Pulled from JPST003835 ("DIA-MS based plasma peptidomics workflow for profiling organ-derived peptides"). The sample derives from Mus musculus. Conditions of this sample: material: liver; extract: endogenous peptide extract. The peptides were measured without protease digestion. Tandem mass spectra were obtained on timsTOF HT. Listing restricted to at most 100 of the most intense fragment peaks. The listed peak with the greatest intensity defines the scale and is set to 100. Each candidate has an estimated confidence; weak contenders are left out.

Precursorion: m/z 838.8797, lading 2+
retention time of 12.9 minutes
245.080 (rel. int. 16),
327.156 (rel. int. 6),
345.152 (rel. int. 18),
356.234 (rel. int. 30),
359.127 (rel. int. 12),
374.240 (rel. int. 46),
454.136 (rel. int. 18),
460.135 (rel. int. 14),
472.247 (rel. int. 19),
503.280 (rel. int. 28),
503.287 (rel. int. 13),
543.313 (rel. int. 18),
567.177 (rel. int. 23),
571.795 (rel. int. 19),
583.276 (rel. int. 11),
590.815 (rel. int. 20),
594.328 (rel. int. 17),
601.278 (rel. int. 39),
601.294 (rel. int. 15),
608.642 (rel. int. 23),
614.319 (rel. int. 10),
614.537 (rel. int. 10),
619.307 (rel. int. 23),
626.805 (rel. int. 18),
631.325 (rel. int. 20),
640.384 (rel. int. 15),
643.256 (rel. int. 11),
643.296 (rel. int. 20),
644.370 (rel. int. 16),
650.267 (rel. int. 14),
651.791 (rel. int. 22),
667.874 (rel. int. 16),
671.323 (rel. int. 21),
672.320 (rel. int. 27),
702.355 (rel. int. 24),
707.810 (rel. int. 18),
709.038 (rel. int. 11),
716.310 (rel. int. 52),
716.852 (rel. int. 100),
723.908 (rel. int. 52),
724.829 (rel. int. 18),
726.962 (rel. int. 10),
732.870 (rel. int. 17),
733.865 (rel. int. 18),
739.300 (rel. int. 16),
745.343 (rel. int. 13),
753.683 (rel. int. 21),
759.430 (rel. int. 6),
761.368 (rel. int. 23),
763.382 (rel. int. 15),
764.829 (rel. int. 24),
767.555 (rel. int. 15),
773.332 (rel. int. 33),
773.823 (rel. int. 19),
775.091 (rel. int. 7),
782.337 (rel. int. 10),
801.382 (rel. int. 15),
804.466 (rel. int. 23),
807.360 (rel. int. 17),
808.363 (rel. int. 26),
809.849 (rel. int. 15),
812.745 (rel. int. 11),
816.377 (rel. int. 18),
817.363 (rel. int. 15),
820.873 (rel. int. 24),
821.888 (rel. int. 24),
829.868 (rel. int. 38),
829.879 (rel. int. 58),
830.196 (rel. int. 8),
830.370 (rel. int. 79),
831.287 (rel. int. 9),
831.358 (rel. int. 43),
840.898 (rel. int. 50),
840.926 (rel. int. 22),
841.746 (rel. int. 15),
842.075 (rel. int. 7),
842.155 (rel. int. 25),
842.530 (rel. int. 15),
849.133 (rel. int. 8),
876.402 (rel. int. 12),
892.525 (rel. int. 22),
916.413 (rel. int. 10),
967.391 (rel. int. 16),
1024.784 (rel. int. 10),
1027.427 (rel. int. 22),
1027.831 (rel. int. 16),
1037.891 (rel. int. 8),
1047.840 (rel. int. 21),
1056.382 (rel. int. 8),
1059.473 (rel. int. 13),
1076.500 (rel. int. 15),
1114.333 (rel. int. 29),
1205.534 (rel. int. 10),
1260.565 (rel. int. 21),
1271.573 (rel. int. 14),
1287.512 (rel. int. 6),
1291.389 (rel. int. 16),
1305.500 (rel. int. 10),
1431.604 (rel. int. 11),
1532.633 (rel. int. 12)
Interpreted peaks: 716.852 (y12++), 830.370 (prec-NH3++), 716.310 (b12++), 374.240 (y3), 601.278 (b5), 829.868 (prec-H2O++), 773.332 (b13++), 503.280 (y4), 672.320 (b6), 764.829 (b13-NH3++), 761.368 (y6), 1027.427 (b9-H2O), 472.247 (b4), 707.810 (b12-NH3++), 245.080 (b2), 876.402 (y7), 1431.604 (b12), 583.276 (b5-H2O), 643.256 (b11-H2O++), 614.319 (y5-H2O), 1205.534 (y10)
Sequence: EDVKEAEDEEEKNL
Match confidence: 0.99
Mods: none
Precursor error: +1.4 ppm
Protein match: Translational activator of cytochrome c oxidase 1 (Taco1, Q8K0Z7)
Neutral mass: 1675.745 Da
Stretches of unproven order: E1-D2, V3-K4